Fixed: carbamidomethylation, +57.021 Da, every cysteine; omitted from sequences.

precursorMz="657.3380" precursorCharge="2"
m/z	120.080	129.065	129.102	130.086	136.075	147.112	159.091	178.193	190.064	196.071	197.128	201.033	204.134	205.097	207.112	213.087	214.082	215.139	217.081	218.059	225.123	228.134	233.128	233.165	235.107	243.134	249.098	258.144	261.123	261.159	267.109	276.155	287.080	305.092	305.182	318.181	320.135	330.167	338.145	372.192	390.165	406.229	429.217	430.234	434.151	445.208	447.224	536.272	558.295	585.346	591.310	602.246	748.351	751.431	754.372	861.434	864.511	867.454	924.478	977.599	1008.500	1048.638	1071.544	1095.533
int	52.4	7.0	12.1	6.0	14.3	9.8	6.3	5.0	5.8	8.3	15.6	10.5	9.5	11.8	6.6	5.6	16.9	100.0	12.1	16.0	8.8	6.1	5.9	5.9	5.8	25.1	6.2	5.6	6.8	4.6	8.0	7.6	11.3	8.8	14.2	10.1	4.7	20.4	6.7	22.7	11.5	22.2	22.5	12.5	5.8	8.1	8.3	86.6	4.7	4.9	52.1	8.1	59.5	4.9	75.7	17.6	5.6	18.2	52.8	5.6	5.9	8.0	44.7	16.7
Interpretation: EIFGLYGQTTGK (confidence 99%)
Molecular formula: C60H92N14O19
Monoisotopic mass: 1312.6663 Da
Bonds covered: 9 of 11
Source protein: Small COPII coat GTPase SAR1A (SAR1A, Q9NR31)
Species: Homo sapiens
Observed mass: 1312.661 Da
Residues whose order the peaks leave open: E1-I2, G7-Q8
What each peak is:
mz,ion
147.112,y1
204.134,y2
305.182,y3
406.229,y4
591.310,y6
754.372,y7
867.454,y8
924.478,y9
1071.544,y10
536.272,y10²⁺
243.134,b2
447.224,b4
129.102,y1-H2O
130.086,y1-NH3
225.123,b2-H2O
372.192,b3-H2O
429.217,b4-H2O
215.139,a2
205.097,int. FG
233.165,int. IF-CO
261.159,int. IF
318.181,int. IFG
120.080,F immonium
136.075,Y immonium

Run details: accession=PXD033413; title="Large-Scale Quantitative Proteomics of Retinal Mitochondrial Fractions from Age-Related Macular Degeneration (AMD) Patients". Derived from Homo sapiens. Sample conditions: material: retinal pigment epithelium, organelle-enriched fraction; clinical group: early AMD (Minnesota Grading System stage 2). Digestion: trypsin. Acquisition instrument: Orbitrap Fusion Lumos.